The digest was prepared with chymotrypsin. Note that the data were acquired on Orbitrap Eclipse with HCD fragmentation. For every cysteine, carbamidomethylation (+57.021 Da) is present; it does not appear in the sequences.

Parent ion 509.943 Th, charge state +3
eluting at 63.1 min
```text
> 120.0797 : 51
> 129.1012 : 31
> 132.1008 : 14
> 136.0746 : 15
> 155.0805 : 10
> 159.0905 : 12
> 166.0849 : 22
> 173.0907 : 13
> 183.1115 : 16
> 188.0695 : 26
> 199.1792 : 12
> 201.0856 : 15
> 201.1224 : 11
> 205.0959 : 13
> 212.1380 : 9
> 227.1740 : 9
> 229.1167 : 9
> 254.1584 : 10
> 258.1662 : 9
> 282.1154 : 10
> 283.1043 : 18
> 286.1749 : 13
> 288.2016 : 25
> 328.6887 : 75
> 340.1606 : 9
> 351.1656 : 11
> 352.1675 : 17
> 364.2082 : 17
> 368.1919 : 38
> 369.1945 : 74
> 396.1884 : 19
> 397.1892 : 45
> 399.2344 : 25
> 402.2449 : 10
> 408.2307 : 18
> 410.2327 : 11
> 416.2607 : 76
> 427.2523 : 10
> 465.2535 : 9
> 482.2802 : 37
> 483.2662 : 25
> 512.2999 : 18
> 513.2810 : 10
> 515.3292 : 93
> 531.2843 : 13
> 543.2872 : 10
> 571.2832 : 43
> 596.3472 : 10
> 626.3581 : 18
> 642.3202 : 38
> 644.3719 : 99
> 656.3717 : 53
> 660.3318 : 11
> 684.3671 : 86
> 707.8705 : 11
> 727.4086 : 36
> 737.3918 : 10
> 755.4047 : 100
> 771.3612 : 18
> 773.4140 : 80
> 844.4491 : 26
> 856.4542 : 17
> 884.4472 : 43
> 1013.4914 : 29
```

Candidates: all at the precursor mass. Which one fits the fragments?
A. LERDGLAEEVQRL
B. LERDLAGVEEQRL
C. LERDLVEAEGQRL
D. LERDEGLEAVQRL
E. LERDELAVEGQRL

The answer is A. How many b and y ions match? 15 for A, 7 for B, 5 for C, 8 for D and 5 for E.

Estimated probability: 0.99
Peaks accounted for: y_1 (132.1008) | y_2 (288.2016) | y_3 (416.2607) | y_4 (515.3292) | y_4++ (258.1662) | y_5 (644.3719) | y_6 (773.4140) | y_7 (844.4491) | y_12++ (707.8705) | b_3 (399.2344) | b_5 (571.2832) | b_6 (684.3671) | b_7 (755.4047) | b_8 (884.4472) | b_9 (1013.4914) | y_5-H2O (626.3581) | b_7-H2O (737.3918) | a_5 (543.2872) | a_6 (656.3717) | a_7 (727.4086) | a_8 (856.4542) | AE-CO internal (173.0907) | AE internal (201.0856) | EV-CO internal (201.1224) | EV internal (229.1167) | EVQR internal (513.2810)